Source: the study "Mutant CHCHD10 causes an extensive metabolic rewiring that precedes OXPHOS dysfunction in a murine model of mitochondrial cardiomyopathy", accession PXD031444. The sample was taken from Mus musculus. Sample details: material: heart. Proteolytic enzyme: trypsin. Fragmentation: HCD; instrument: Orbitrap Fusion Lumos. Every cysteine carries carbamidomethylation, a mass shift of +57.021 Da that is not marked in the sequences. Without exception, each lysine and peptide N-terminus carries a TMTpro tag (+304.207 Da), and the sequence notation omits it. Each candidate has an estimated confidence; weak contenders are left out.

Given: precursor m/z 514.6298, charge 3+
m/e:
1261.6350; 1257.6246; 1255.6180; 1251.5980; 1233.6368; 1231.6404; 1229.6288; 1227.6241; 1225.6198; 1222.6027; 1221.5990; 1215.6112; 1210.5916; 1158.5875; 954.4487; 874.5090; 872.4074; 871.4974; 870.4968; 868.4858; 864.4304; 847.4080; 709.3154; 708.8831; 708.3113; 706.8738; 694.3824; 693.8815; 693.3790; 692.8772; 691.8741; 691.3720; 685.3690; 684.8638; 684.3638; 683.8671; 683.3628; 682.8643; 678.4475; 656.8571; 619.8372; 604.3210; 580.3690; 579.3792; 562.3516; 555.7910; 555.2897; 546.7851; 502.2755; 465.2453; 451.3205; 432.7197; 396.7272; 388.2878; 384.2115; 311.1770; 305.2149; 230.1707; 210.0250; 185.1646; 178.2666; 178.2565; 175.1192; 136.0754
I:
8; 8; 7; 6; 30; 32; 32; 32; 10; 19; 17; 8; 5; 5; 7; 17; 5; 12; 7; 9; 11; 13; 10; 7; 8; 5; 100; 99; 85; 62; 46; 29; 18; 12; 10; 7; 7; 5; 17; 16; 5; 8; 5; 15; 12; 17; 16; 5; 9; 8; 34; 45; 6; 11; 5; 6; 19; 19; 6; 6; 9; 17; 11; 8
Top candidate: CRQDVQK
Chance of being right: 90%
Modified residues: only the fixed ones | Monoisotopic mass: 1540.8641 Da | Precursor mass error: +2.3 ppm | Explained intensity: 16% | Bond coverage: 5 of 6 | Taxon: Mus musculus
Fragment ions: 305.2149: whole tag | 311.1770: b2++ | 432.7197: b4++ | 451.3205: y1 | 465.2453: b1 | 562.3516: y2-NH3 | 579.3792: y2 | 604.3210: b2-NH3 | 678.4475: y3 | 847.4080: b4-NH3 | 864.4304: b4